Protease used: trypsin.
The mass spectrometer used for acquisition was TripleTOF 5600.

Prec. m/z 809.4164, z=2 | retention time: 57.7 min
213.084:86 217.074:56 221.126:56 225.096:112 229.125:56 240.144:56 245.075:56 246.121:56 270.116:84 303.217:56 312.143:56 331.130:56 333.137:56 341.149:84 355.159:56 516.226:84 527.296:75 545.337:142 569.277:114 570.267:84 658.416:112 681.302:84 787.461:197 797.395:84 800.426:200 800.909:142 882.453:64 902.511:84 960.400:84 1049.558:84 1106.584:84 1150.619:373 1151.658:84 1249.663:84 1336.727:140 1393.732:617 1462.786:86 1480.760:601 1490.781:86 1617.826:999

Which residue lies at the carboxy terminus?
R (arginine).

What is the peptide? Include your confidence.
HSGSVTFDEIVTVAR
Match probability: 0.99

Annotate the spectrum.
prec: 1617.826
y13: 1393.732
y14: 1480.760
y10: 1150.619
prec-H2O(2+): 800.426
y7: 787.461
y5: 545.337
prec-NH3(2+): 800.909
y12: 1336.727
b6: 569.277
b2: 225.096
y6: 658.416
y8: 902.511
b9: 960.400
y9: 1049.558
y11: 1249.663
y2-NH3: 229.125
int(DE): 245.075

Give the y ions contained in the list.
y5, y6, y7, y8, y9, y10, y11, y12, y13 and y14.

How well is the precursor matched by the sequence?
The theoretical value, m/z 809.4152, yields a relative error of +1.5 ppm.

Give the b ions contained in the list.
b2, b6 and b9.

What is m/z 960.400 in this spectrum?
m/z: 960.400 | Ion: b9 | Description: the first 9 residues (HSGSVTFDE), charge 1+